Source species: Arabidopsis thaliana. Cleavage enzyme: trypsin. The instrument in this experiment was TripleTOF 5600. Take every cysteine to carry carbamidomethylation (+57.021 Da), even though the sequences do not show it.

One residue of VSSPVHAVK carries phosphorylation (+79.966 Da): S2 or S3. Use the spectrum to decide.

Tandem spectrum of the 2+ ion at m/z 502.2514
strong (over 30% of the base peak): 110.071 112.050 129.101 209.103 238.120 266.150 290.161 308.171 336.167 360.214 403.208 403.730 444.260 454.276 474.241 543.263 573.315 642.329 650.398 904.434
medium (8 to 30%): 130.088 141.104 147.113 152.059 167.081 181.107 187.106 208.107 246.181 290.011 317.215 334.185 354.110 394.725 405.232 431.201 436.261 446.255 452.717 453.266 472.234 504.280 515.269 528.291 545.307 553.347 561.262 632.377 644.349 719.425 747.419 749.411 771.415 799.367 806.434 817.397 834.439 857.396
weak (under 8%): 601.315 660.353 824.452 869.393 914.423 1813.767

The peptide is VSS[+79.9663]PVHAVK, with the modification on S3. The fragment evidence, b(2) at 187.106 and y(7) at 817.397, agrees with S3 but not with S2.

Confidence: 99%
Assignments: 360.214 y(7)-H3PO4++ | 650.398 y(6) | 454.276 y(4) | 110.071 imm H | 403.730 y(8)-H3PO4++ | 308.171 int(VHA) | 904.434 y(8) | 129.101 y(1)-H2O | 719.425 y(7)-H3PO4 | 317.215 y(3) | 130.088 y(1)-NH3 | 553.347 y(5) | 354.110 b(3) | 147.113 y(1) | 246.181 y(2) | 452.717 y(8)++ | 453.266 precursor-H3PO4++ | 334.185 int(PVH) | 187.106 b(2) | 857.396 b(8) | 817.397 y(7) | 660.353 b(7)-H3PO4